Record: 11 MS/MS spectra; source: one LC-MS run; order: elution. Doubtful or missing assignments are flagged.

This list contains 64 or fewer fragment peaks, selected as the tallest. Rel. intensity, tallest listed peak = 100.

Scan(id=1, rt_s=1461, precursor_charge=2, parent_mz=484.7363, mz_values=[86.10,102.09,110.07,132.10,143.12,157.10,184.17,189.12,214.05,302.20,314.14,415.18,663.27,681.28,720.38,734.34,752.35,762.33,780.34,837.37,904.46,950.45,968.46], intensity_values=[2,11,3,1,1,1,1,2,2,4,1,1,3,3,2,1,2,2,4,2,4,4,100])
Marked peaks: 132.10 [y1 +L]; 189.12 [y2 +G]; 720.38 [y7]; 681.28 [b6]; 780.34 [b7 +V]; 837.37 [b8 +G]; 663.27 [b6-H2O]; 762.33 [b7-H2O]; 752.35 [a7]; 968.46 [precursor]; 86.10 [imm(L/I)]; 110.07 [imm(H)]
Best hit: TM(ox)GHHTVGL (99%)

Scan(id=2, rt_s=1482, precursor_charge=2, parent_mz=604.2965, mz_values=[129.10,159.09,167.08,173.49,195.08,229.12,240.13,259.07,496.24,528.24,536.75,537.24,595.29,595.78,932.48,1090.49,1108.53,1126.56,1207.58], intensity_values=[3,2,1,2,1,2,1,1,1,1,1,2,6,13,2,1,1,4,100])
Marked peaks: 932.48 [y7]; 1090.49 [b8]; 229.12 [y2-H2O]; 259.07 [b2-NH3]; 536.75 [b8-H2O²⁺]; 537.24 [b8-NH3²⁺]; 595.29 [precursor-H2O²⁺]; 595.78 [precursor-NH3²⁺]; 1207.58 [precursor]; 159.09 [imm(W)]
Best hit: QM(ox)WDKQKEV (90%)

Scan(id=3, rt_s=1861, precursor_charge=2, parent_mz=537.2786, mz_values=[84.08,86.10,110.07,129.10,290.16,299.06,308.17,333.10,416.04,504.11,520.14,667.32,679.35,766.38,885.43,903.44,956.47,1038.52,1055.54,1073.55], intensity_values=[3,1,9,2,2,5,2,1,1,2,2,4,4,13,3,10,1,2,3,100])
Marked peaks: 679.35 [y6]; 766.38 [y7 +S]; 903.44 [y8 +H]; 308.17 [b3 +GLH]; 956.47 [b9]; 885.43 [y8-H2O]; 290.16 [b3-H2O]; 1073.55 [precursor]; 86.10 [imm(L/I)]; 110.07 [imm(H)]
Best hit: GLHSGNFSRV (90%)

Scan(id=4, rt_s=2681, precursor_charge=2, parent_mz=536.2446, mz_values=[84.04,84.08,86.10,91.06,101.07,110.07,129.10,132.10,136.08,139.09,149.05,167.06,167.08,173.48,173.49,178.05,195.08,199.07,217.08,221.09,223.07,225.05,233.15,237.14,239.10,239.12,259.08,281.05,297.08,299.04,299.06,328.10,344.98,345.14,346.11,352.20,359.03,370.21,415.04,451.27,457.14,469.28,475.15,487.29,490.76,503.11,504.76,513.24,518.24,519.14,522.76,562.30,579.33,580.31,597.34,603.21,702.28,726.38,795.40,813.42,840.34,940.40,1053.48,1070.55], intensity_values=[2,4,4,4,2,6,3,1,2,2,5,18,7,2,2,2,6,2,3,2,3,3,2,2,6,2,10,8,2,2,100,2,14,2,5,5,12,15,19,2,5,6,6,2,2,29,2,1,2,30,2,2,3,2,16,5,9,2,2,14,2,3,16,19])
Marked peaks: 132.10 [y1 +L]; 233.15 [y2 +T]; 370.21 [y3 +H]; 469.28 [y4 +V]; 597.34 [y5 +Q]; 726.38 [y6 +E]; 813.42 [y7 +S]; 259.08 [b2 +(pyro)-QM(ox)]; 346.11 [b3 +S]; 475.15 [b4 +E]; 603.21 [b5 +Q]; 702.28 [b6 +V]; 940.40 [b8 +HT]; 352.20 [y3-H2O]; 451.27 [y4-H2O]; 579.33 [y5-H2O]; 580.31 [y5-NH3]; 795.40 [y7-H2O]; 195.08 [b2-CH4SO]; 328.10 [b3-H2O]; 457.14 [b4-H2O]; 84.04 [a1]; 345.14 [internal-SEQ]; 86.10 [imm(L/I)]; 101.07 [imm(Q)]; 110.07 [imm(H)]
Best hit: (pyro)-QM(ox)SEQVHTL (99%)

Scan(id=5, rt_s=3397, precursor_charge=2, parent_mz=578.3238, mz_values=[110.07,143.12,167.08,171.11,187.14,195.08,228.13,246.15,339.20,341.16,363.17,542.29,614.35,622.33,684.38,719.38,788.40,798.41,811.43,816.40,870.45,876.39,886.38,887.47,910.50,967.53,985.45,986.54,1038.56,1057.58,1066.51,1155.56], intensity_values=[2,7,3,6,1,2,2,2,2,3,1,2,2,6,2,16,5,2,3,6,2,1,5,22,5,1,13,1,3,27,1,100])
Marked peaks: 246.15 [y2 +QV]; 614.35 [y6]; 542.29 [b5]; 811.43 [b8 +PTA]; 910.50 [b9 +V]; 1038.56 [b10 +Q]; 228.13 [y2-H2O]; 187.14 [a2]
Best hit: TLAQQPTAVQV (90%)

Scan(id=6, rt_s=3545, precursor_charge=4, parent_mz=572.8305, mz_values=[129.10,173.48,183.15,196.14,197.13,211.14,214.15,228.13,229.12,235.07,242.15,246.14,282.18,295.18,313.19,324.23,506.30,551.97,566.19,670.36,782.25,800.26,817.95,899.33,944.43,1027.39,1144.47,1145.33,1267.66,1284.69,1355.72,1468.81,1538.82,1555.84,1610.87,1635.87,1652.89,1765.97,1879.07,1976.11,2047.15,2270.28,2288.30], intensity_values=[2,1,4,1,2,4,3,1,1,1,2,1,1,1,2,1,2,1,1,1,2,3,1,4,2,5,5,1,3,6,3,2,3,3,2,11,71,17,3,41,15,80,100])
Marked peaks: 1284.69 [y12]; 1355.72 [y13 +A]; 1468.81 [y14 +L]; 1555.84 [y15 +S]; 1652.89 [y16 +P]; 1765.97 [y17 +L]; 1879.07 [y18 +L]; 1976.11 [y19 +P]; 2047.15 [y20 +A]; 242.15 [b2 +QL]; 313.19 [b3 +A]; 1267.66 [y12-NH3]; 1538.82 [y15-NH3]; 1635.87 [y16-NH3]; 817.95 [y16-H2O²⁺]; 295.18 [b3-H2O]; 506.30 [b5-NH3]; 214.15 [a2]; 2288.30 [precursor]; 183.15 [internal-PL-CO]; 211.14 [internal-PL]; 282.18 [internal-LAP]; 324.23 [internal-PLL]
Best hit: QLAPLLPSLAPSSARQGARRAQ (90%)

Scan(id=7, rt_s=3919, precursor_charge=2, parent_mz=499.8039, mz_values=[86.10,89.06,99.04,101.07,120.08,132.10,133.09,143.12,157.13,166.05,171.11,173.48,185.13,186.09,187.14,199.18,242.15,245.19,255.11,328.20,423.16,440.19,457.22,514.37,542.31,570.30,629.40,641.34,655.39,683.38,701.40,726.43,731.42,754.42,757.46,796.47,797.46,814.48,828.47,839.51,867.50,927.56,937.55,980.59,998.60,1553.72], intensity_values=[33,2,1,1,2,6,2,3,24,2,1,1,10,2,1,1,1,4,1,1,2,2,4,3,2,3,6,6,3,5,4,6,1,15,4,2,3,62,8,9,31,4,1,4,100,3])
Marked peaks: 132.10 [y1 +I]; 245.19 [y2 +L]; 514.37 [y4 +RI]; 629.40 [y5 +D]; 757.46 [y6 +Q]; 814.48 [y7 +G]; 927.56 [y8 +L]; 185.13 [b2 +AL]; 242.15 [b3 +G]; 641.34 [b6 +QDR]; 754.42 [b7 +I]; 867.50 [b8 +L]; 796.47 [y7-H2O]; 797.46 [y7-NH3]; 157.13 [a2]; 726.43 [a7]; 839.51 [a8]; 998.60 [precursor]; 143.12 [internal-LG-CO]; 171.11 [internal-LG]; 186.09 [internal-GQ]; 457.22 [internal-GQDR]; 86.10 [imm(L/I)]; 101.07 [imm(Q)]
Best hit: ALGQDRILI (99%)

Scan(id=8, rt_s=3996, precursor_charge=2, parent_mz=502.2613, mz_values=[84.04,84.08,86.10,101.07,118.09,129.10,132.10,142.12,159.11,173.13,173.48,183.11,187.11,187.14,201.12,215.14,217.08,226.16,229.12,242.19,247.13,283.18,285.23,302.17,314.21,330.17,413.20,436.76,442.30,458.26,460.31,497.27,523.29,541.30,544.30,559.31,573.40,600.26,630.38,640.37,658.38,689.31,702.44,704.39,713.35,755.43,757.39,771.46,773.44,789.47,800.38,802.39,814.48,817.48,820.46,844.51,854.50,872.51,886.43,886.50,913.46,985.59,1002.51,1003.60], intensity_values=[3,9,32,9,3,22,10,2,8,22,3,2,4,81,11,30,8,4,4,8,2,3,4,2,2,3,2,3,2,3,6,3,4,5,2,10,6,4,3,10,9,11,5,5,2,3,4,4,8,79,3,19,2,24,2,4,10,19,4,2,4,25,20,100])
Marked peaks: 118.09 [y1 +V]; 247.13 [y2 +E]; 215.14 [b2 +TL]; 497.27 [b5 +GPQ]; 757.39 [b7 +LM(ox)]; 886.43 [b8 +E]; 229.12 [y2-H2O]; 330.17 [y3-CH4SO]; 187.14 [a2]; 84.04 [imm(E-H2O)]; 86.10 [imm(L/I)]; 101.07 [imm(Q)]
Best hit: TLGPQLM(ox)EV (99%)
Probably mixed in: TLSELKTVL (2+), giving 132.10 [y1]; 302.17 [b3]; 460.31 [y4]; 544.30 [b5]; 573.40 [y5]; 702.44 [y6]; 773.44 [b7]; 789.47 [y7]; 872.51 [b8]

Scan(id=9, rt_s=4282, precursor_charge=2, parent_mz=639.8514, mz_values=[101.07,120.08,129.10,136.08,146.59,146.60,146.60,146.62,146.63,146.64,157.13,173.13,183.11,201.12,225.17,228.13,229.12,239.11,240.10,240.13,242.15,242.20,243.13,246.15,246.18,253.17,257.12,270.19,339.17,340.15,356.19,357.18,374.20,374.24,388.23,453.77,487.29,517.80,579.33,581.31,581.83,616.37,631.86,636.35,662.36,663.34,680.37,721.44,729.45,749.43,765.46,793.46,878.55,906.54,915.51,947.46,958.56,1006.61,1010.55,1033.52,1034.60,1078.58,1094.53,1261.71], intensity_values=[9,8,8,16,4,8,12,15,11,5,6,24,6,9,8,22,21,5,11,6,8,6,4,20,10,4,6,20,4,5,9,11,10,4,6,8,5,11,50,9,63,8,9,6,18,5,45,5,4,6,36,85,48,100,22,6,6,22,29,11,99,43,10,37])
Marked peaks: 246.18 [y2 +KV]; 374.24 [y3 +Q]; 616.37 [y5 +EL]; 729.45 [y6 +I]; 915.51 [y8 +GE]; 1078.58 [y9 +Y]; 201.12 [b2 +SL]; 663.34 [b6]; 1033.52 [b9 +ELQ]; 581.31 [b10²⁺ +K]; 183.11 [b2-H2O]; 173.13 [a2]; 101.07 [imm(Q)]; 136.08 [imm(Y)]
Best hit: SLYGEIELQKV (90%)
Probably mixed in: RLPPDTLLQQV (2+), giving 246.15 [y2]; 270.19 [b2]; 374.20 [y3]; 487.29 [y4]; 579.33 [b5]; 680.37 [b6]; 793.46 [b7]; 906.54 [b8]; 1010.55 [y9]; 1034.60 [b9]

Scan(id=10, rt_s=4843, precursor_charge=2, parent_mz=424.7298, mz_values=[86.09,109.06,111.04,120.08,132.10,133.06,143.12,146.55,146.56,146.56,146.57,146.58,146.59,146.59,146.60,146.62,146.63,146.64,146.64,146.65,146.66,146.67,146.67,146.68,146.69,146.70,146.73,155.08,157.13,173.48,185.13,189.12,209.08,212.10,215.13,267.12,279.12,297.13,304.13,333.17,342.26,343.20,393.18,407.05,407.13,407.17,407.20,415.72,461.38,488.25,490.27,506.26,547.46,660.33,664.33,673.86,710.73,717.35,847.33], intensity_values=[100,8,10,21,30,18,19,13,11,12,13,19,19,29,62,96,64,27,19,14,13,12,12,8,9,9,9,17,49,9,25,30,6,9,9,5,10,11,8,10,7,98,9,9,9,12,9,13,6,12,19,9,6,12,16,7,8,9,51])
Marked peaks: 132.10 [y1 +L]; 189.12 [y2 +G]; 506.26 [y5 +VM(ox)A]; 664.33 [y7 +AS]; 185.13 [b2 +AL]; 343.20 [b4 +AS]; 660.33 [b7 +VM(ox)A]; 717.35 [b8 +G]; 157.13 [a2]; 415.72 [precursor-H2O²⁺]; 86.09 [imm(L/I)]
Best hit: ALASVM(ox)AGL (80%); else AISGLMSGL (5%)

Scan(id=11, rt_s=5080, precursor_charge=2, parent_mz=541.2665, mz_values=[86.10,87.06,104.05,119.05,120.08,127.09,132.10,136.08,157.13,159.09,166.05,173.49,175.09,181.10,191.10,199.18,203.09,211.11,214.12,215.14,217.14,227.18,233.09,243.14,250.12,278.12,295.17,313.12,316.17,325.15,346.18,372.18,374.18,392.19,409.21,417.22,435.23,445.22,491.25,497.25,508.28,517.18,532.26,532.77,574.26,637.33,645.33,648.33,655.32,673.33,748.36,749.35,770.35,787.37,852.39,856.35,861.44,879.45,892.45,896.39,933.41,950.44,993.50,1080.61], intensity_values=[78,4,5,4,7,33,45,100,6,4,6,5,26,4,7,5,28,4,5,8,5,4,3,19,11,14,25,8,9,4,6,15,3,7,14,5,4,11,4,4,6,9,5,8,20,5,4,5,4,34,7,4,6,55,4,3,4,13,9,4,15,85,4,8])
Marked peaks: 132.10 [y1 +I]; 295.17 [y2 +Y]; 409.21 [y3 +N]; 508.28 [y4 +V]; 637.33 [y5 +E]; 879.45 [y7 +LE]; 203.09 [b2 +AM]; 316.17 [b3 +L]; 445.22 [b4 +E]; 574.26 [b5 +E]; 673.33 [b6 +V]; 787.37 [b7 +N]; 950.44 [b8 +Y]; 392.19 [y3-NH3]; 491.25 [y4-NH3]; 748.36 [y6-H2O]; 749.35 [y6-NH3]; 861.44 [y7-H2O]; 655.32 [b6-H2O]; 770.35 [b7-NH3]; 933.41 [b8-NH3]; 175.09 [a2]; 417.22 [a4]; 645.33 [a6]; 532.26 [precursor-H2O²⁺]; 214.12 [internal-VN]; 215.14 [internal-LE-CO]; 243.14 [internal-LE]; 250.12 [internal-NY-CO]; 278.12 [internal-NY]; 372.18 [internal-LEE]; 374.18 [internal-MLE]; 86.10 [imm(L/I)]; 87.06 [imm(N)]; 104.05 [imm(M)]; 136.08 [imm(Y)]
Best hit: AMLEEVNYI (99%)
Probably mixed in: LLYEEPFTA (2+), giving 191.10 [y2]; 227.18 [b2]; 435.23 [y4]; 648.33 [b5]; 892.45 [b7]; 993.50 [b8]

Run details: The sample was sourced from Homo sapiens. Sample conditions: run type: fraction series; strain: SK-N-MC expressing HLA-A*02:01; material: cells; health: Ewing sarcoma; treatment: untreated; extract: HLA class I peptides (bb7.2 immunoprecipitation); fraction: 4. Digestion protocol: none (no protease). Spectra from Orbitrap Fusion.